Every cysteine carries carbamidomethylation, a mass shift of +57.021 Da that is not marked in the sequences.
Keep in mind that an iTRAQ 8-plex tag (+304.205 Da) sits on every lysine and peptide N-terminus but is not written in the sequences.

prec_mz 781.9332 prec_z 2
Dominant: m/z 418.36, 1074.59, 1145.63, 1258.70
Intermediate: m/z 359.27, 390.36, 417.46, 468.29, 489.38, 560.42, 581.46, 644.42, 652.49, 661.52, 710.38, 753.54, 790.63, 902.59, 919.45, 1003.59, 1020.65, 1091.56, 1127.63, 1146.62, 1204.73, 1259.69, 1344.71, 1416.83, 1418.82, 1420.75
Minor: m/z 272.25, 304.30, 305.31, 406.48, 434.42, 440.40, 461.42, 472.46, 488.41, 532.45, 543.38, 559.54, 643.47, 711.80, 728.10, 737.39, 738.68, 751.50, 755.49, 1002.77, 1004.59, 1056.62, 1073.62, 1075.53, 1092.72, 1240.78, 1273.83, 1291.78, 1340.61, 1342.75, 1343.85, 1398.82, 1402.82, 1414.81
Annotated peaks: 272.25 = y2+ +PR, 359.27 = y3+ +S, 472.46 = y4+ +I, 543.38 = y5+ +A, 644.42 = y6+ +T, 902.59 = y8+ +EE, 1003.59 = y9+ +T, 1074.59 = y10+ +A, 1145.63 = y11+ +A, 418.36 = b1+ +L, 489.38 = b2+ +A, 560.42 = b3+ +A, 661.52 = b4+ +T, 790.63 = b5+ +E, 919.45 = b6+ +E, 1020.65 = b7+ +T, 1091.56 = b8+ +A, 1204.73 = b9+ +I, 1291.78 = b10+ +S, 755.49 = y7-H2O+, 1056.62 = y10-H2O+, 1127.63 = y11-H2O+, 643.47 = b4-H2O+, 1073.62 = b8-H2O+, 1273.83 = b10-H2O+, 390.36 = a1+, 461.42 = a2+, 532.45 = a3+, 1004.59 = y9+ isotope, 1075.53 = y10+ isotope, 1092.72 = b8+ isotope, 1146.62 = y11+ isotope
Proposed sequence: LAATEETAISPR (99%)
Modifications: only the fixed ones
Calculated monoisotopic mass: 1561.8618 Da
Precursor mass error: -6.4 ppm
Explained intensity: 63%
Cleavages seen: 10 of 11
Precursor neutral mass: 1561.852 Da

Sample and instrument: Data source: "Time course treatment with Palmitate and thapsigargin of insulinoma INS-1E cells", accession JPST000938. Material from Rattus rattus was analysed. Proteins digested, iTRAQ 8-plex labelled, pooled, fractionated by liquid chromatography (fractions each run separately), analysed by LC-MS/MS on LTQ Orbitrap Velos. The sample: material: INS-1E insulinoma cells; strain: INS-1E. The digesting enzyme was trypsin. Acquisition: CID on LTQ Orbitrap Velos. Low-resolution MS/MS; allow 0.5 m/z on fragment masses.